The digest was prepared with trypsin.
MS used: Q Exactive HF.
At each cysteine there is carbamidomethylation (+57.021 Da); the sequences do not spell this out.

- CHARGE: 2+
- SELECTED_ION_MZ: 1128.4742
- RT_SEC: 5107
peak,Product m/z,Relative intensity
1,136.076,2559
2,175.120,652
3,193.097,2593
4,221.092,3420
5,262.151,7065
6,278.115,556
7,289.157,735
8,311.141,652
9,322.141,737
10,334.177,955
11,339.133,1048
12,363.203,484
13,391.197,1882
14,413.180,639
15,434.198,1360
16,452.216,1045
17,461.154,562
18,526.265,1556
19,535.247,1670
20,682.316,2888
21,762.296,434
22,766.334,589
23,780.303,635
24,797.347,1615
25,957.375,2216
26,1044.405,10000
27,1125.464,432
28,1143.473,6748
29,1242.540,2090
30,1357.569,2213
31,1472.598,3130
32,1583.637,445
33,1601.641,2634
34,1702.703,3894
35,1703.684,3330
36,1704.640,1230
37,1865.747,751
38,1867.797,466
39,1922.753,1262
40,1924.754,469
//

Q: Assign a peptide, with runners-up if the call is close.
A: GYLGYTEDDVVSCDFTGDSR
Match confidence: 99%

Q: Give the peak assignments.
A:
  136.08 Y immonium
  175.12 y1
  193.10 a2
  221.09 b2
  262.15 y2
  322.14 internal GYT
  334.18 b3
  363.20 a4
  391.20 b4
  434.20 y4
  461.15 internal TEDD
  535.25 y5
  682.32 y6
  766.33 b7-H2O
  797.35 y7
  957.38 y8
  1044.41 y9
  1125.46 y10-H2O
  1143.47 y10
  1242.54 y11
  1357.57 y12
  1472.60 y13
  1583.64 y14-H2O
  1601.64 y14
  1703.68 b15-H2O
  1865.75 y16

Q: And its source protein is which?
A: Glyceraldehyde-3-phosphate dehydrogenase (GAPDH, A0A4Y5WRP7), residues 223 to 242 (not unique: other genes encoding it, 1).

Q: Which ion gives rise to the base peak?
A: Identity of m/z 1044.405: y9 - the last 9 residues (SCDFTGDSR), charge 1+.

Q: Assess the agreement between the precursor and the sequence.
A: Computed m/z 1128.4735, giving +0.6 ppm error.